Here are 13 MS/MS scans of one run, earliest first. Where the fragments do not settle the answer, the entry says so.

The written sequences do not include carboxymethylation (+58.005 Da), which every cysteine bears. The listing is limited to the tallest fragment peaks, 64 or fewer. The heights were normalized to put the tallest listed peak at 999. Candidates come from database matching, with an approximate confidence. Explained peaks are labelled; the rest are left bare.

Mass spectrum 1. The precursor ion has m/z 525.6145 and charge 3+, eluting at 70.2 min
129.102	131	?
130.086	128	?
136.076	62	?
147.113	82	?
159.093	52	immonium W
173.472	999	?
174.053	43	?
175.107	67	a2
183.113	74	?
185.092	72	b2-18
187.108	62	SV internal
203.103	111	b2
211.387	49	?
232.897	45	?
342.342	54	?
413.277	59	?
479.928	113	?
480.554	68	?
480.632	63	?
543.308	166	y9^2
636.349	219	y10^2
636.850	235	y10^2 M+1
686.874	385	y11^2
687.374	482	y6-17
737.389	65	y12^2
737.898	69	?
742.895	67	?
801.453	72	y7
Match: TTTWQRPTLESVR
Posterior probability: 0.90
Modified residues: none
Precursor error: +0.3 ppm
Protein match: E3 ubiquitin-protein ligase Itchy homolog (ITCH, Q96J02)
Order not shown by the fragments: Q5-R6, P7-R13

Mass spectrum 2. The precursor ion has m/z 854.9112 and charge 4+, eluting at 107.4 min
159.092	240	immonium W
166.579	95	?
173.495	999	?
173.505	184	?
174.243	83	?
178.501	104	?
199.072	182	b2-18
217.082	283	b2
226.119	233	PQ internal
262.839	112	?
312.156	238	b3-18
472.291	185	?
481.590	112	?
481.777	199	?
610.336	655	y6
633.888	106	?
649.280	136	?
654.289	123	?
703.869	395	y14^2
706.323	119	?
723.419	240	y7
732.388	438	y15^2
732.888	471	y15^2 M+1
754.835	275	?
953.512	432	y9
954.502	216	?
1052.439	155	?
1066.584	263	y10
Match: DTLPQSESHQEESWLSVGPGGEITELPASAHK
Posterior probability: 0.60
Alternatives: none of these - 0.40

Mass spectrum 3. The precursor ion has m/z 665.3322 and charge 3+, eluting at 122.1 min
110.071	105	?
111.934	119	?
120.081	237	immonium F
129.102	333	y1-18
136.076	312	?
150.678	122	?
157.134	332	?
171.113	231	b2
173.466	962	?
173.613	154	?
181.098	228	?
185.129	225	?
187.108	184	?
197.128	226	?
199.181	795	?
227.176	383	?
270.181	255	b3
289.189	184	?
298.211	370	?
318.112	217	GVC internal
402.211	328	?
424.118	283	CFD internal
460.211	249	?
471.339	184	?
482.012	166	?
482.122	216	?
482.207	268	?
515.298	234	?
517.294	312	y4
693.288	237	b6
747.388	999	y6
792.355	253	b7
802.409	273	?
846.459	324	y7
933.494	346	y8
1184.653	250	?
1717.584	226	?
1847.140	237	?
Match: LGVCFDVPTASVTEIQEK
Posterior probability: 0.90
Modified residues: only the fixed ones
Precursor error: +1.7 ppm
Protein match: Nucleolar RNA helicase 2 (DDX21, Q9NR30)
Order not shown by the fragments: L1-G2, C4-D6, P8-A10, T13-E14, I15-K18

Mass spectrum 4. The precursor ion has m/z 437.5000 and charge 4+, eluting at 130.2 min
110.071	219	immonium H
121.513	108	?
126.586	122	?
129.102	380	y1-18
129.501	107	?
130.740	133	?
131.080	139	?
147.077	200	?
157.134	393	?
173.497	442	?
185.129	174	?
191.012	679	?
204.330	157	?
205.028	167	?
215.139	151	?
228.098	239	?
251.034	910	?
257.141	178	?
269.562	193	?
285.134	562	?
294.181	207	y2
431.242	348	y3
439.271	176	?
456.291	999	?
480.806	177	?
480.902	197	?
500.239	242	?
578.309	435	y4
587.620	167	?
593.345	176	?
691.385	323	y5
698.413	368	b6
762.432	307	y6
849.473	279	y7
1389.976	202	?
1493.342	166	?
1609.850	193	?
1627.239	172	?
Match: LKVDELISSAIFHFK
Posterior probability: 0.99
Modified residues: none
Precursor error: -0.4 ppm
Protein match: Interferon-induced protein with tetratricopeptide repeats 5 (IFIT5, Q13325)
Order not shown by the fragments: L1-L6, I7-S8, F14-K15

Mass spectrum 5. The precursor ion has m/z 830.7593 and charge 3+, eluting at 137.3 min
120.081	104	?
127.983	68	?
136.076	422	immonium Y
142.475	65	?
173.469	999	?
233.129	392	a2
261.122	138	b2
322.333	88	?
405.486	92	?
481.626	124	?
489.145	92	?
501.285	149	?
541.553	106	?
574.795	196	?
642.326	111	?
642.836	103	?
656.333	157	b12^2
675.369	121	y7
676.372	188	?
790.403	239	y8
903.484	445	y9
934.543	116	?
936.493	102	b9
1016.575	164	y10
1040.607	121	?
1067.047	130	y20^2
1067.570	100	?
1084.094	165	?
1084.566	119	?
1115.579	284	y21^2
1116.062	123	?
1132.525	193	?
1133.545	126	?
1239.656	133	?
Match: YPPASLHAVLDM[Oxidation]YLLDGVTEAAK
Posterior probability: 0.90
Modified residues: oxidation on M12
Precursor error: +1.9 ppm
Protein match: Protein ELYS (AHCTF1, Q8WYP5)
Order not shown by the fragments: Y1-P2, A4-V9, L10-M12, G17-K23

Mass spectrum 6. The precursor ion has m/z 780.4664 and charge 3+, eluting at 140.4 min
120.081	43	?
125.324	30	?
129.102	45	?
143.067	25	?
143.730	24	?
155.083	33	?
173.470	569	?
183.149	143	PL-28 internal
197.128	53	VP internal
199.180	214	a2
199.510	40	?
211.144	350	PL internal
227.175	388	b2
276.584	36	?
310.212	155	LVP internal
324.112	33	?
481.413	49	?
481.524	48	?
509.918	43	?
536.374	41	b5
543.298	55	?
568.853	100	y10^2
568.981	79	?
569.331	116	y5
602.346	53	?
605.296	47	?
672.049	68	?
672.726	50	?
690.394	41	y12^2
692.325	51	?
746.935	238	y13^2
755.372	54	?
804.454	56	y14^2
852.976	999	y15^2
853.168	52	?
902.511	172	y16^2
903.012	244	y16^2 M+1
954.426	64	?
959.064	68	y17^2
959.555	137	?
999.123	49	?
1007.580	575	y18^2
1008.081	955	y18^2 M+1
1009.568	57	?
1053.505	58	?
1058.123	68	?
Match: LLVPLVPDLQDVAQLRSPLPR
Posterior probability: 0.99
Modified residues: none
Precursor error: +1.6 ppm
Protein match: Extended synaptotagmin-1 (ESYT1, Q9BSJ8)
Order not shown by the fragments: Q10-D11, V12-R16, S17-R21

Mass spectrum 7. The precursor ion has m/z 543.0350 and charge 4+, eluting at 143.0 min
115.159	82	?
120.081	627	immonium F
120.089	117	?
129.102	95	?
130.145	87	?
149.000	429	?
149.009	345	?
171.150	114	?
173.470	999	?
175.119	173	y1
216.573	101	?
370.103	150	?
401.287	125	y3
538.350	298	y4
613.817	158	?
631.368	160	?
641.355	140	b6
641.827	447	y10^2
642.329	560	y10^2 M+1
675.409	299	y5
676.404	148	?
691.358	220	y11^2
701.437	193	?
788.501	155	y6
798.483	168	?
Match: LPSETIFVGCEFLHHLLR
Posterior probability: 0.90
Modified residues: only the fixed ones
Precursor error: +0.9 ppm
Protein match: Gem-associated protein 4 (GEMIN4, P57678)
Order not shown by the fragments: L1-I6, G9-F12

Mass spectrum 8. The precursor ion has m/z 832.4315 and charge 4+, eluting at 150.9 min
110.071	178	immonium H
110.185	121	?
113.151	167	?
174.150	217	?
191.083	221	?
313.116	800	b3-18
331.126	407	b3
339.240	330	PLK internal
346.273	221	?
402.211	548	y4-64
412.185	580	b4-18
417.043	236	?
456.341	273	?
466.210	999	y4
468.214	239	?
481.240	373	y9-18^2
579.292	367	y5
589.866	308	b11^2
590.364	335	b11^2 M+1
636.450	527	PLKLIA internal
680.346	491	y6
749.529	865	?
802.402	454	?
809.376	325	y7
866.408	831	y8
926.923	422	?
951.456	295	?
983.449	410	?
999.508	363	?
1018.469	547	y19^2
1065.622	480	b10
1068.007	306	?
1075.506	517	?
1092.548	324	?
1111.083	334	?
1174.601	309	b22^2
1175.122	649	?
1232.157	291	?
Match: DNTVPLKLIALLANGEFHSGEQLGETLGM[Oxidation]SR
Posterior probability: 0.90
Modified residues: oxidation on M29
Precursor error: -0.2 ppm
Protein match: Bifunctional ligase/repressor BirA (birA, P06709)
Order not shown by the fragments: D1-T3, V4-A10, A13-Q22, G28-R31

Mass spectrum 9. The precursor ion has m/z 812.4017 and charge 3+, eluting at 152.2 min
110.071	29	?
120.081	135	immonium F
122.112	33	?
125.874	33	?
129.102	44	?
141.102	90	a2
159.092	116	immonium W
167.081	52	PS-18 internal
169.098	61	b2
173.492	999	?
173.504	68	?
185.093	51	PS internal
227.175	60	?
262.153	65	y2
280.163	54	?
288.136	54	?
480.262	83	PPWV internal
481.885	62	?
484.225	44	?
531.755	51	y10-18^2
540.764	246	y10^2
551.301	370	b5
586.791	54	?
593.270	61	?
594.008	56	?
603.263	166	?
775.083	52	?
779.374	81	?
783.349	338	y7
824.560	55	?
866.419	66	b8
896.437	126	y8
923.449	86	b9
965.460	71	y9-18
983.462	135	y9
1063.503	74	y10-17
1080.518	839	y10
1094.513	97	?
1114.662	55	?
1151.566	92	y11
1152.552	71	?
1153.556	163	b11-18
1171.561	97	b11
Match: APPWVPAM[Oxidation]GFTLAPSLGCFVGSR
Posterior probability: 0.98
Modified residues: oxidation on M8
Precursor error: +0.8 ppm
Protein match: Translocator protein (TSPO, P30536)
Order not shown by the fragments: A1-P2, P3-V5, P6-M8, F10-T11, G17-G21, S22-R23

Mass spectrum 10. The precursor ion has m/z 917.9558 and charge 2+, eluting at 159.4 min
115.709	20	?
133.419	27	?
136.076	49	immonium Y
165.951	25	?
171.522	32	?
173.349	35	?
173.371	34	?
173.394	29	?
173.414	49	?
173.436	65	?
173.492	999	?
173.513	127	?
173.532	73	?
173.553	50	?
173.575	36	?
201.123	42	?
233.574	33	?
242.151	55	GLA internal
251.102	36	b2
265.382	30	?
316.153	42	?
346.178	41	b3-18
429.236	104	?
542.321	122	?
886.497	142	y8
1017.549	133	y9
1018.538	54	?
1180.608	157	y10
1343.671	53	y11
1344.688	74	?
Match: YSLQYYMGLAEELVR
Posterior probability: 0.90
Modified residues: none
Precursor error: -0.0 ppm
Protein match: Pyruvate carboxylase, mitochondrial (PC, P11498)
Order not shown by the fragments: Y1-S2, L3-Q4, G8-R15

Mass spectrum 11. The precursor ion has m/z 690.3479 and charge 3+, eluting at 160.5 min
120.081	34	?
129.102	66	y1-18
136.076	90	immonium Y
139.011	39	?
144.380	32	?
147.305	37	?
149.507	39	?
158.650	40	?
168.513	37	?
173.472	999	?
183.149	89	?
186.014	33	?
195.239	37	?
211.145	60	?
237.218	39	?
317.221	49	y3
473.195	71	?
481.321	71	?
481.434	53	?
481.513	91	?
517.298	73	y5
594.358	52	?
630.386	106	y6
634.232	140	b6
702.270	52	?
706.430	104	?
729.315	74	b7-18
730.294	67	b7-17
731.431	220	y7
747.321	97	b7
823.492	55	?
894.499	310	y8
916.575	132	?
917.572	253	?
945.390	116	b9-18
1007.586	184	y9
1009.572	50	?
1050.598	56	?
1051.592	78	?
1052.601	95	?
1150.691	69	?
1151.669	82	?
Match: QSSESDIESVIYTIEAVAK
Posterior probability: 0.90
Modified residues: none
Precursor error: +0.3 ppm
Protein match: HMG box transcription factor BBX (BBX, Q8WY36)
Order not shown by the fragments: Q1-D6, E8-V10, E15-A16, V17-K19

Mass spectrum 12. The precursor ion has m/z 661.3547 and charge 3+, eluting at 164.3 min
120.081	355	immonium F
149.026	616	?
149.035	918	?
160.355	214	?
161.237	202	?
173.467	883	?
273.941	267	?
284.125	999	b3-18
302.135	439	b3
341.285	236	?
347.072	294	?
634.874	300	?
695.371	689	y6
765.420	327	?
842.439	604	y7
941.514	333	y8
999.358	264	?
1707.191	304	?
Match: DSVIPTLESVVFGINYTK
Posterior probability: 0.60
Alternatives: none of these - 0.40

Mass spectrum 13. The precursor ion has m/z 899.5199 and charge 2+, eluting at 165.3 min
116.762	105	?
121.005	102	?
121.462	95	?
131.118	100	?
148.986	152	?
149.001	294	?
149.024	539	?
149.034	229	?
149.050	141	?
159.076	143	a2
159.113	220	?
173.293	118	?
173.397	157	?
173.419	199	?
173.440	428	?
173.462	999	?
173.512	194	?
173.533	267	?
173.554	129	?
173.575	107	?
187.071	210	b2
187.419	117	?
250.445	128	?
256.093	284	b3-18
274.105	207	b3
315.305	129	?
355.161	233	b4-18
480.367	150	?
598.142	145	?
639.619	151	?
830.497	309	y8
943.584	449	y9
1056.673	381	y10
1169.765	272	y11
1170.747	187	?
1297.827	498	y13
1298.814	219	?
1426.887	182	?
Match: GESVQGALILAELLSAVK
Posterior probability: 0.90
Modified residues: none
Precursor error: +0.3 ppm
Protein match: Transmembrane protein 87A (TMEM87A, Q8NBN3)
Order not shown by the fragments: G1-E2, V4-Q5, G6-A7, A11-K18

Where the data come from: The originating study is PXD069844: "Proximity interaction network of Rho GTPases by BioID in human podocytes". Sample species: Homo sapiens. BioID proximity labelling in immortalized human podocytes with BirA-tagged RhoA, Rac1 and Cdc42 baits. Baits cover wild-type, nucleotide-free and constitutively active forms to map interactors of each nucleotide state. Sample details: material: immortalized podocytes, streptavidin pulldown. The proteins had been digested by trypsin. The spectra were recorded on Orbitrap Fusion.